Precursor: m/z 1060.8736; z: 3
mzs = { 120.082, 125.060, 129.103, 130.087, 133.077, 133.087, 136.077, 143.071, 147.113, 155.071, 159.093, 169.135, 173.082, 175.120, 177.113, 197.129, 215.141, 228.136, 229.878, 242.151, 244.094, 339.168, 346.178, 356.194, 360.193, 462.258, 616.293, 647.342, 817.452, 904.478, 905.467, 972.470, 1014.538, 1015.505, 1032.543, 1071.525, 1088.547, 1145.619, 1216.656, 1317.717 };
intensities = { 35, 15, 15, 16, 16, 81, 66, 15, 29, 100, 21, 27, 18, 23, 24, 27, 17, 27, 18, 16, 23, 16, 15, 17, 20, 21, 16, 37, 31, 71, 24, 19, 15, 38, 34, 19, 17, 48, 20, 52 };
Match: ENLQNYNLVTDTPLYVTAVQSGINASEVK
Estimated confidence: 0.90
Other possibilities: none found
Mods: none
Chemical formula: C139H222N36O49
Cleavages seen: 8 of 28
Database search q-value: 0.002
From protein: Nebulin (NEB, P20929)
Taxon: Homo sapiens
Precursor neutral mass: 3179.599 Da
Ion assignments: 129.103 = y1-H2O, 130.087 = y1-NH3, 136.077 = immonium Y, 147.113 = y1, 244.094 = b2, 339.168 = b3-H2O, 356.194 = NLQ internal, 462.258 = y4, 647.342 = y6, 817.452 = y8, 904.478 = y9, 1014.538 = y10-H2O, 1015.505 = y10-NH3, 1032.543 = y10, 1071.525 = b9-NH3, 1088.547 = b9

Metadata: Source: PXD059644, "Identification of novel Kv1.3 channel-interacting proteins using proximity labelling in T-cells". This sample is of Homo sapiens origin. Experimental condition: strain: Jurkat clone E6-1; material: cells; medium: RPMI-1640 with 10% FBS. The sample was digested using trypsin. What were the spectra measured on? Q Exactive. Fragment m/z values are singly charged equivalents where a charge could be assigned, and as recorded otherwise.